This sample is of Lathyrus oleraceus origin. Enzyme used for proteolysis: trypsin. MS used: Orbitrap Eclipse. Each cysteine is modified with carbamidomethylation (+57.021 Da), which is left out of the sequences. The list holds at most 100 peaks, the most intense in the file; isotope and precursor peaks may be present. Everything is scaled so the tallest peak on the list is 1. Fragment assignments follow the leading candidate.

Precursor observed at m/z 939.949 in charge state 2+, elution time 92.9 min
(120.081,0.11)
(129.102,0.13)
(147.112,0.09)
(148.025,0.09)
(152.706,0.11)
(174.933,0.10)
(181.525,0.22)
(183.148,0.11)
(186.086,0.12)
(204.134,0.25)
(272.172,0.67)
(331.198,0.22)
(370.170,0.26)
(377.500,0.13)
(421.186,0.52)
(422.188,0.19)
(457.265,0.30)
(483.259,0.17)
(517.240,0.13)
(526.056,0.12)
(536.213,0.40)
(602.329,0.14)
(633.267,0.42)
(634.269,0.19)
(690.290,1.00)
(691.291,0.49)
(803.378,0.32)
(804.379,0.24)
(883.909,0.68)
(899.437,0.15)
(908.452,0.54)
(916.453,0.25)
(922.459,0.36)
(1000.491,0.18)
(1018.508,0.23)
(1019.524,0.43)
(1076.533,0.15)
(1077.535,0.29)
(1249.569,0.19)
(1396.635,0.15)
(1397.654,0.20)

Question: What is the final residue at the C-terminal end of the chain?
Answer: Lysine (K)

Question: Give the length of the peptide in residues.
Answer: Length: 17 residues.

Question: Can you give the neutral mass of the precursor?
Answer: Evaluating 2 × (m/z − 1.00728) gives 1877.883 Da.

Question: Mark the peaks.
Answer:
mz,ion
120.08,Imm-F
129.10,y1-H2O
147.11,y1
183.15,a2
186.09,int(GQ)
204.13,y2
370.17,int(PSGQ)
421.19,y4
422.19,y4 M+1
483.26,b5
517.24,int(PSGQF)
536.21,y5
633.27,y6
634.27,y6 M+1
690.29,y7
691.29,y7 M+1
803.38,y8
804.38,y8 M+1
899.44,y9-NH3
916.45,y9
1076.53,b9
1249.57,y11
1396.64,y12

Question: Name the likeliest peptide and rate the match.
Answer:
#1 IPSGQFWM(ox)LLGPN(deam)GCGK [confident]

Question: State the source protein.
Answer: ABC transporter I member 10 (KIW84_052005, A0A9D4WQY7, Pisum sativum), residues 75 to 91.